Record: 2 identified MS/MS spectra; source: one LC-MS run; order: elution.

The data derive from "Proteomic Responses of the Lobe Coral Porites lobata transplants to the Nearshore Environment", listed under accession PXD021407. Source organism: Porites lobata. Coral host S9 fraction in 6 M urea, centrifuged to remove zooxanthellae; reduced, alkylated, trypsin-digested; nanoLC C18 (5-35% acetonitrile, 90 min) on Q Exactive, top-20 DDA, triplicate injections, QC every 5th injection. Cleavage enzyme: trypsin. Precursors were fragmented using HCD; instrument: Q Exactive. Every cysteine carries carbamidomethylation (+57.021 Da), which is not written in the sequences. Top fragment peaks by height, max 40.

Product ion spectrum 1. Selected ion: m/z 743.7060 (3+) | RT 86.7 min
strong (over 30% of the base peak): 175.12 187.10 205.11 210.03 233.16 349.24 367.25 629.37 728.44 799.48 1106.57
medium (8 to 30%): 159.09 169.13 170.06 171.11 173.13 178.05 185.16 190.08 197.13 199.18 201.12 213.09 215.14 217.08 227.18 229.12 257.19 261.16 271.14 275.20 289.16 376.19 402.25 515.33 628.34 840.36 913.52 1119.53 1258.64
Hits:
1. LFDYGNFLEDTNAVNLINR at M+1	confident
Monoisotopic mass: 2227.0909 Da | Neutral mass: 2228.096 Da (M+1 peak)
Fragment annotation: {"175.12": "y1", "233.16": "a2", "261.16": "b2", "289.16": "y2", "376.19": "b3", "402.25": "y3", "515.33": "y4", "629.37": "y5", "728.44": "y6", "799.48": "y7", "840.36": "b7-NH3", "913.52": "y8", "1258.64": "y11"}

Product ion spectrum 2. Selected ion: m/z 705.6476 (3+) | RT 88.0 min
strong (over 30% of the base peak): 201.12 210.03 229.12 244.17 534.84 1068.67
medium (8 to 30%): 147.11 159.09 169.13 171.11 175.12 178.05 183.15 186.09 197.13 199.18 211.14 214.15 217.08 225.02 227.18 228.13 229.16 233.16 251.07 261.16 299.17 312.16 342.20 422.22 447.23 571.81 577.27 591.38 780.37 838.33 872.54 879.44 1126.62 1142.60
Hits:
1. NALGMSADEMSQVFADWNK at M+1	fairly confident
Monoisotopic mass: 2112.9245 Da | Neutral mass: 2113.921 Da (M+1 peak)
Fragment annotation: {"147.11": "y1", "159.09": "Imm-W", "186.09": "b2", "261.16": "y2", "299.17": "b3", "447.23": "y3", "780.37": "y6", "879.44": "y7"}